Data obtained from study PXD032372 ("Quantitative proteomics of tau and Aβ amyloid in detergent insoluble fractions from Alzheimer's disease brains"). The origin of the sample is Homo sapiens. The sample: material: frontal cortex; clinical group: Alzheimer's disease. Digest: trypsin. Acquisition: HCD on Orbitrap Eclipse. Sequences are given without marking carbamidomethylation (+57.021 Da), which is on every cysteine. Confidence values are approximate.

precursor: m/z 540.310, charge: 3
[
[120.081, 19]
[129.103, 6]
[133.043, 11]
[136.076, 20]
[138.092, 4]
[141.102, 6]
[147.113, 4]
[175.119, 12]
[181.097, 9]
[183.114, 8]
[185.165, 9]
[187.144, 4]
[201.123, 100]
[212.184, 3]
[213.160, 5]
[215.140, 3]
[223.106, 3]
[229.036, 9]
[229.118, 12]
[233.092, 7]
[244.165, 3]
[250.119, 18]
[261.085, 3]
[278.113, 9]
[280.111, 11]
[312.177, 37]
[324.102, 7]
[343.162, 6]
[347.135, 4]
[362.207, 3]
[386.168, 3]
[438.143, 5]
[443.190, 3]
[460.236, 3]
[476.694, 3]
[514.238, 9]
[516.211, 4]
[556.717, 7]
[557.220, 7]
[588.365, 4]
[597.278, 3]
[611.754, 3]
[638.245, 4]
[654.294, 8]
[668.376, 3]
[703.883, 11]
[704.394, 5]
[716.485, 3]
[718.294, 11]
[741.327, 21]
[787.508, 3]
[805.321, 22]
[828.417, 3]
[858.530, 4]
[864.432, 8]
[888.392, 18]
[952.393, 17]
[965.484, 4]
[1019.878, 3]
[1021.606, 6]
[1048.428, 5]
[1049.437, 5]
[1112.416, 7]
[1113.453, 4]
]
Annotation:
147.113 → y1
362.207 → y3
588.365 → y5
787.508 → y7
858.530 → y8
1021.606 → y9
668.376 → y12^2
703.883 → y13^2
213.160 → b2
129.103 → y1-18
185.165 → a2
136.076 → Y immonium
Peptide: VLAGQEYAAKIINTK (confidence 90%)
Modifications: none
Intensity explained: 13%
Protein: Calcium/calmodulin-dependent protein kinase type II subunit alpha (CAMK2A, Q9UQM7)
Residues: 33-47
Order not fixed by the main ion series: V1-L2, G4-E6, A9-K10, N13-T14